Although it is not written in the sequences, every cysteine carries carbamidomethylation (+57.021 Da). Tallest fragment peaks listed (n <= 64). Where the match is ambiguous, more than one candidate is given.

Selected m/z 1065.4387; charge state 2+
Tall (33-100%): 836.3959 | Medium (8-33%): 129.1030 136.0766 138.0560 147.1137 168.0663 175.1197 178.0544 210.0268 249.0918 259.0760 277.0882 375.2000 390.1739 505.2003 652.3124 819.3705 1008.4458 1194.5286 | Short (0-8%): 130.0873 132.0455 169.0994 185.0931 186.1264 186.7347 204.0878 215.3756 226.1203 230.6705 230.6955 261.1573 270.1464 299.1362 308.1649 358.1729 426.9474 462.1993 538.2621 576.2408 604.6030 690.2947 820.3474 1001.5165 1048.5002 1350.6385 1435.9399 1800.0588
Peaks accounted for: 129.10 y1-H2O | 130.09 y1-NH3 | 136.08 immonium Y | 147.11 y1 | 185.09 int. PS | 249.09 a2 | 259.08 b2-H2O | 261.16 y2 | 277.09 b2 | 299.14 int. PSN | 358.17 y3-NH3 | 375.20 y3 | 390.17 b3 | 462.20 int. PSNY | 505.20 b4 | 538.26 y4 | 652.31 y5 | 819.37 y7-NH3 | 836.40 y7 | 1008.45 y9 | 1194.53 y10
Ranked matches:
1. M(+15.99)EIDDGTSAWGDPSNYNNK, probability 0.99
PTMs: oxidation on M1; Formula: C88H128N24O36S; Calculated monoisotopic mass: 2128.8644 Da; Precursor mass error: -0.7 ppm; Backbone bonds with an ion: 11 of 18; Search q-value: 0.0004; From protein: Trinucleotide repeat-containing gene 6C protein (TNRC6C, Q9HCJ0); Protein positions: 932-950; Observed mass: 2128.863 Da; Order taken from the database: M1-E2, D5-A9, G11-D12, P13-S14

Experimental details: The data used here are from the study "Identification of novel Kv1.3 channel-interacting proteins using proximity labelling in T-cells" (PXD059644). Species: Homo sapiens. Sample conditions: strain: Jurkat clone E6-1; material: cells; medium: RPMI-1640 with 10% FBS. Digestion of the proteins employed trypsin. Spectra were acquired on Q Exactive. These are deconvoluted peaks, so an ion of higher charge, the precursor included, can appear at its 1+ m/z.